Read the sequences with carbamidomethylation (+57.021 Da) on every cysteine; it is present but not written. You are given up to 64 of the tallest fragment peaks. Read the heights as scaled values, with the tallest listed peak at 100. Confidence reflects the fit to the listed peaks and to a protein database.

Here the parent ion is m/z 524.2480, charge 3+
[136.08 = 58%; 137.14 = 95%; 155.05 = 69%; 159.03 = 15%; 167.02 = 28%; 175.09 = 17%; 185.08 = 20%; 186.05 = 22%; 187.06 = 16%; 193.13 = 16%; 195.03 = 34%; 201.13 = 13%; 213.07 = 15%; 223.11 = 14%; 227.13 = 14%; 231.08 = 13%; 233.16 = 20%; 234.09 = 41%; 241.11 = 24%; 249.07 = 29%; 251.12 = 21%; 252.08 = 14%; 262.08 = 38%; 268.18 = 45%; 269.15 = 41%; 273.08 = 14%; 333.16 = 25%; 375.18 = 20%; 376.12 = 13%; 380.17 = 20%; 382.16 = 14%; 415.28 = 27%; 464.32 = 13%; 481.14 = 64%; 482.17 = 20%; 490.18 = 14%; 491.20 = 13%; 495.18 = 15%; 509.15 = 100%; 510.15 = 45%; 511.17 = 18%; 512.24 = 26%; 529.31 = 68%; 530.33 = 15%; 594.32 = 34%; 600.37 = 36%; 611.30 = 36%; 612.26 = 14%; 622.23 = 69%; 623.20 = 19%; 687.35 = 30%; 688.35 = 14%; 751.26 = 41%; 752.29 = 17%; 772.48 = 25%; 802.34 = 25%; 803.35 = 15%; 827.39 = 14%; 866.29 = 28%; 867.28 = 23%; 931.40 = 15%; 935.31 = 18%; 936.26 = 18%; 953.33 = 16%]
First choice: EEMHLEDSANFIK(+8) (99%)
Mods: a heavy SILAC label on K13; Calculated monoisotopic mass: 1569.7225 Da; Precursor error: -0.2 ppm; Intensity explained: 45%; Cleavages seen: 8 of 12; From protein: Sarcoplasmic/endoplasmic reticulum calcium ATPase 2 (ATP2A2, P16615); Neutral mass: 1569.722 Da; Residues whose order the peaks leave open: E1-L5
Matched peaks:
[136.08 = 58% unknown; 137.14 = 95% y_1-H2O; 155.05 = 69% y_1; 159.03 = 15% unknown; 167.02 = 28% unknown; 175.09 = 17% unknown; 185.08 = 20% unknown; 186.05 = 22% unknown; 187.06 = 16% unknown; 193.13 = 16% unknown; 195.03 = 34% unknown; 201.13 = 13% unknown; 213.07 = 15% unknown; 223.11 = 14% unknown; 227.13 = 14% unknown; 231.08 = 13% a_2; 233.16 = 20% unknown; 234.09 = 41% unknown; 241.11 = 24% b_2-H2O; 249.07 = 29% unknown; 251.12 = 21% unknown; 252.08 = 14% unknown; 262.08 = 38% unknown; 268.18 = 45% y_2; 269.15 = 41% unknown; 273.08 = 14% unknown; 333.16 = 25% unknown; 375.18 = 20% unknown; 376.12 = 13% unknown; 380.17 = 20% unknown; 382.16 = 14% unknown; 415.28 = 27% y_3; 464.32 = 13% unknown; 481.14 = 64% unknown; 482.17 = 20% unknown; 490.18 = 14% unknown; 491.20 = 13% unknown; 495.18 = 15% unknown; 509.15 = 100% b_4-H2O; 510.15 = 45% b_4-H2O 13C; 511.17 = 18% unknown; 512.24 = 26% y_4-NH3; 529.31 = 68% y_4; 530.33 = 15% y_4 13C; 594.32 = 34% unknown; 600.37 = 36% y_5; 611.30 = 36% unknown; 612.26 = 14% unknown; 622.23 = 69% b_5-H2O; 623.20 = 19% b_5-H2O 13C; 687.35 = 30% y_6; 688.35 = 14% y_6 13C; 751.26 = 41% unknown; 752.29 = 17% unknown; 772.48 = 25% unknown; 802.34 = 25% y_7; 803.35 = 15% y_7 13C; 827.39 = 14% unknown; 866.29 = 28% b_7-H2O; 867.28 = 23% unknown; 931.40 = 15% y_8; 935.31 = 18% unknown; 936.26 = 18% unknown; 953.33 = 16% b_8-H2O]

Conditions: The analysed material came from Homo sapiens. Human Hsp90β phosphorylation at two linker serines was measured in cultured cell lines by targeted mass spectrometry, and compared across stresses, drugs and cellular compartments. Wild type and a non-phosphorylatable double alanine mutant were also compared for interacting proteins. Hsp90β immunopurified, SDS-PAGE, trypsin/LysC digestion, SILAC heavy reference mixed 1:1; or miST digestion with TiO2 phosphopeptide enrichment. Orbitrap Fusion, nanoLC C18, PRM or DDA. Measured on Orbitrap Fusion. Low-resolution MS/MS; allow 0.5 m/z on fragment masses.